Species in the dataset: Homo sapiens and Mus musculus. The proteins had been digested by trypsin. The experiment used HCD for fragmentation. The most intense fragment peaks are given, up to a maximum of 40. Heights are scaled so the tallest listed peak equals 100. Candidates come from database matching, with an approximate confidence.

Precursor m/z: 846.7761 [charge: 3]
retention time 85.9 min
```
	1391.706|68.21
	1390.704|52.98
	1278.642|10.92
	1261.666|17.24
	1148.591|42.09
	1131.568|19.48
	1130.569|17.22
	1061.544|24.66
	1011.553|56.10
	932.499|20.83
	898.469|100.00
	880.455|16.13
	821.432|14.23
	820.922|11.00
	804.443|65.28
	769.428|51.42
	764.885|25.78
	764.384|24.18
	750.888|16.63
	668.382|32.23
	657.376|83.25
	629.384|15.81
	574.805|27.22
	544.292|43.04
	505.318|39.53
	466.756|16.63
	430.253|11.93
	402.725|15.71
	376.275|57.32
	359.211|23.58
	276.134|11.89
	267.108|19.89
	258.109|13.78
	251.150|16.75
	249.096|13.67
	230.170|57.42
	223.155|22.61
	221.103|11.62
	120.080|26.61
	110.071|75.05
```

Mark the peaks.
y5 (898.47); b4 (657.38); immonium H (110.07); b10 iso1 (1391.71); b5 (804.44); whole tag (230.17); y1 (376.28); y6 (1011.55); b10 (1390.70); y4 (769.43); b3 (544.29); y2 (505.32); y3 (668.38); y7++ (574.81); immonium F (120.08); b11++ iso1 (764.89); b7 (1061.54); b11++ (764.38); b1 (359.21); HI-CO internal (223.16); b6 (932.50); EH internal (267.11); b8-H2O iso1 (1131.57); b9 (1261.67); b8-H2O (1130.57); HI internal (251.15); y5-H2O (880.46); a4 (629.38); QE internal (258.11); EH-H2O internal (249.10); b2 (430.25); FQ internal (276.13); b12++ (820.92)

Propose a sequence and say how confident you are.
(tmt)-EANLFQESLEHIETYEK(tmt)
ID confidence: 99%

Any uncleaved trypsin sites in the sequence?
No site was missed.

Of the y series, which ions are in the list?
y1, y2, y3, y4, y5, y6 and y7.

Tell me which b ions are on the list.
b1, b2, b3, b4, b5, b6, b7, b9, b10, b11 and b12.

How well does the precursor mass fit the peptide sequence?
That is an error of +0.4 ppm, since the calculated m/z is 846.7758.